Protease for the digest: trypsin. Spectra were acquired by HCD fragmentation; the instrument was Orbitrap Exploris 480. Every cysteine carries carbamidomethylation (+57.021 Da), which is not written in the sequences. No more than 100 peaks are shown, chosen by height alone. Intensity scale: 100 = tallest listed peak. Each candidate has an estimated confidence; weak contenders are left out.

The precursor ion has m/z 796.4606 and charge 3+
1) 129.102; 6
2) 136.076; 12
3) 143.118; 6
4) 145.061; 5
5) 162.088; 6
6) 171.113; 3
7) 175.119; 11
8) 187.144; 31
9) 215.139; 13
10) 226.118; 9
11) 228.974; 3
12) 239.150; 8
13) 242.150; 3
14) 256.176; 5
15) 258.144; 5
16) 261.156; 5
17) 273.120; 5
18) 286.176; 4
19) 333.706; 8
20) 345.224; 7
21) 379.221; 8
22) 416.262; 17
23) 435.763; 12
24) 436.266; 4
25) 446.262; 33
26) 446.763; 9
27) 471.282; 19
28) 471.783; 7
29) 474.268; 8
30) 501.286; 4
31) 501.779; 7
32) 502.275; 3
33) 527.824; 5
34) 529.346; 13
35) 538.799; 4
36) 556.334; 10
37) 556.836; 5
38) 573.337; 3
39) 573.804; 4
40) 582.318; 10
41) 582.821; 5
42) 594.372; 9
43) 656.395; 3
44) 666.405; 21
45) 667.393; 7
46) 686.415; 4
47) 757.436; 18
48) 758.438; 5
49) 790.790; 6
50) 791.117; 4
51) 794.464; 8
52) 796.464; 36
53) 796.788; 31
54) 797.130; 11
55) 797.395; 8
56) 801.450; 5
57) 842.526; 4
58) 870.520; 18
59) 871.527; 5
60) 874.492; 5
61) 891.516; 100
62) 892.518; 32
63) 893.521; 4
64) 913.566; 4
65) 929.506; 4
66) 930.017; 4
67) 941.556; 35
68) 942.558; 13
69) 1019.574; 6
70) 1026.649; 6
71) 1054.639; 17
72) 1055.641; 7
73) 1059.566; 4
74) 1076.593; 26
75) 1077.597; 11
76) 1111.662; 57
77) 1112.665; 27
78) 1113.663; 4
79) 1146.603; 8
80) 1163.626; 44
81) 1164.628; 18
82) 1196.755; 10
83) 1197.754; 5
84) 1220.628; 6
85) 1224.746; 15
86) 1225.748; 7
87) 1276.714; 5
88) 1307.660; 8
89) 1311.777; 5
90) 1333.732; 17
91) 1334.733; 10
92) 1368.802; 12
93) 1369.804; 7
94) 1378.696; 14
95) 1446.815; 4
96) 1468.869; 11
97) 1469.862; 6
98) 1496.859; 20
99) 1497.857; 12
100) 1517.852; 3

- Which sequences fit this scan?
    VRPQLYIALGISGQPQHIAGIR: almost certain

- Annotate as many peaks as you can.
  891.516	y8
1111.662	b10
1163.626	y11
796.464	precursor^3
941.556	b8
446.262	y8^2
892.518	y8 M+1
1112.665	b10 M+1
1076.593	y10
666.405	y6
1496.859	b14
471.282	b8^2
757.436	b6
1164.628	y11 M+1
870.520	b7
1333.732	y13
1054.639	b9
416.262	y4
1224.746	b11
529.346	y5
942.558	b8 M+1
1368.802	b13
1497.857	b14 M+1
435.763	b7^2
136.076	Imm-Y
175.119	y1
1077.597	y10 M+1
1468.869	a14
582.318	y11^2
1196.755	a11
556.334	b10^2
1334.733	y13 M+1
446.763	y8^2 M+1
226.118	int(PQ)
594.372	b5
333.706	y6^2
1146.603	y11-17
379.221	b6^2
794.464	y7
239.150	b2-17
1225.748	b11 M+1
471.783	b8^2 M+1
1055.641	b9 M+1
501.779	y9-17^2
345.224	y3
1369.804	b13 M+1
1469.862	a14 M+1
1019.574	y9
143.118	int(LG-28)
1026.649	a9
790.790	precursor-17^3
758.438	b6 M+1
871.527	b7 M+1
527.824	b9^2
256.176	b2
145.061	int(SG)
273.120	int(SGQ)
1197.754	a11 M+1
556.836	b10^2 M+1
874.492	y8-17
1311.777	b12
1276.714	y12
582.821	y11^2 M+1
258.144	int(GIS)
1059.566	y10-17
573.804	y11-17^2
1446.815	y14
436.266	b7^2 M+1
842.526	a7
893.521	y8 M+2
538.799	y10^2
1113.663	b10 M+2
913.566	a8
1517.852	y15
242.150	int(QL)
171.113	int(LG)
656.395	b12^2

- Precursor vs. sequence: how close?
  The deviation from the calculated m/z of 796.4605 is +0.1 ppm.

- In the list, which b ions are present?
  b2, b5, b6, b7, b8, b9, b10, b11, b12, b13 and b14.

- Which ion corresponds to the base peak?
  The peak at m/z 891.516 is assigned to y8, which represents the last 8 residues (PQHIAGIR), charge 1+.

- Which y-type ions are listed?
  y1, y3, y4, y5, y6, y7, y8, y9, y10, y11, y12, y13, y14 and y15.